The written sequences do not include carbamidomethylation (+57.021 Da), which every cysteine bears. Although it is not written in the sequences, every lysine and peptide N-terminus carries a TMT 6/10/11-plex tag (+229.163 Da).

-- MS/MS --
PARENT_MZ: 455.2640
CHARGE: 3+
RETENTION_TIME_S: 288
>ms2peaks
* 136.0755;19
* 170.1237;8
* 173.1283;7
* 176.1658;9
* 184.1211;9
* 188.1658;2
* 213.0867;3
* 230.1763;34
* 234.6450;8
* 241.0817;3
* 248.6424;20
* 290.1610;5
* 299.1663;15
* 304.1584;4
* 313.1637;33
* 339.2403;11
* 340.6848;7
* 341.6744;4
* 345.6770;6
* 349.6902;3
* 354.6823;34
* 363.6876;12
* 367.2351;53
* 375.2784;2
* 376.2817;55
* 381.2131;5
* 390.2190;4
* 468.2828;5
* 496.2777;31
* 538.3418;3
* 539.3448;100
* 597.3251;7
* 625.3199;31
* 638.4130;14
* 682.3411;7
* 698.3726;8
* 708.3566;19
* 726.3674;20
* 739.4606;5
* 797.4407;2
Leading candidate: HEETVYK - 99%
Modified residues: only the fixed ones | Monoisotopic mass: 1362.7549 Da | Precursor mass error: +11.2 ppm | Explained intensity: 78% | Backbone bonds with an ion: 6 of 6 | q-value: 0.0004 | Source protein: Acid stress chaperone HdeB (hdeB, P0AET2) | Taxon: Escherichia coli | Specificity: one end was not made by the enzyme
Assignments: y2+ = 539.34, y1+ = 376.28, b1+ = 367.24, b4-H2O++ = 354.68, b3++ = 313.16, b2+ = 496.28, b3+ = 625.32, b2++ = 248.64, b4+ = 726.37, b4-H2O+ = 708.36, immonium Y = 136.08, y3+ = 638.41, b4++ = 363.69, a1+ = 339.24, b1++ = 184.12, a4+ = 698.37, a3+ = 597.33, y4+ = 739.46, a2+ = 468.28, b3-H2O++ = 304.16

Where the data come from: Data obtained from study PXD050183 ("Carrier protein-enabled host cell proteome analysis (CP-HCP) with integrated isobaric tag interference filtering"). Sample organism: Escherichia coli. Sample details: strain: DH5-alpha; material: cell lysate digest; medium: LB broth. Cleaved with trypsin. Instrument used: Orbitrap Fusion. Fragmentation used: HCD.